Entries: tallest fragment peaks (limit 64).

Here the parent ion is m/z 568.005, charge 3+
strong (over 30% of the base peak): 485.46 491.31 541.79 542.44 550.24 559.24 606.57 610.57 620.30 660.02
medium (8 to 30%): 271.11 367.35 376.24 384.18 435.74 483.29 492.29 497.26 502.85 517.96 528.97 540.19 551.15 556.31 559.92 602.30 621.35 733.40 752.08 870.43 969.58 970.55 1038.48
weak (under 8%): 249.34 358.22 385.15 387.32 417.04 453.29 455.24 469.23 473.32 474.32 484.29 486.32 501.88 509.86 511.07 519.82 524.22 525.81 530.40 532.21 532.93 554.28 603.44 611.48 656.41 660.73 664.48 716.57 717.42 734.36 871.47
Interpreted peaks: 376.24: y1 +K[TMT6plex], 491.31: y2 +D, 620.30: y3 +E, 733.40: y4 +L, 367.35: y4 2+, 656.41: b4, 870.43: b6 +VD, 435.74: b6 2+, 969.58: b7 +V, 485.46: b7 2+, 541.79: b8 2+ +L, 606.57: b9 2+ +E, 473.32: y2-H2O, 602.30: y3-H2O, 532.93: b8-H2O 2+, 492.29: y2 isotope, 621.35: y3 isotope, 734.36: y4 isotope, 871.47: b6 isotope, 970.55: b7 isotope
Peptide: [TMT6plex]-ELALVDVLEDK[TMT6plex] [low, 50%] / [TMT6plex]-ELALVDVIEDK[TMT6plex] [low, 50%]
The sequence fits with Ile and with Leu.

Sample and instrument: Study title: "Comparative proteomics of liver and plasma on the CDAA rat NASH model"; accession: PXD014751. Sample source (organism): Rattus norvegicus. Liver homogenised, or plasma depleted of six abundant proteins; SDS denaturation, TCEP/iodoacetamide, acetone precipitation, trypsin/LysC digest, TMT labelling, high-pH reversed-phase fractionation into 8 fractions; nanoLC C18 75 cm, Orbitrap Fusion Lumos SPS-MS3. Recorded for this sample: strain: Han Wistar (RjHan:WI); time: 12 weeks on diet; diet: CDAA and CSAA animals mixed in one TMT plex. The proteins had been digested by trypsin. Instrument = Orbitrap Fusion Lumos; fragmentation = CID. Low-resolution MS/MS; allow 0.5 m/z on fragment masses.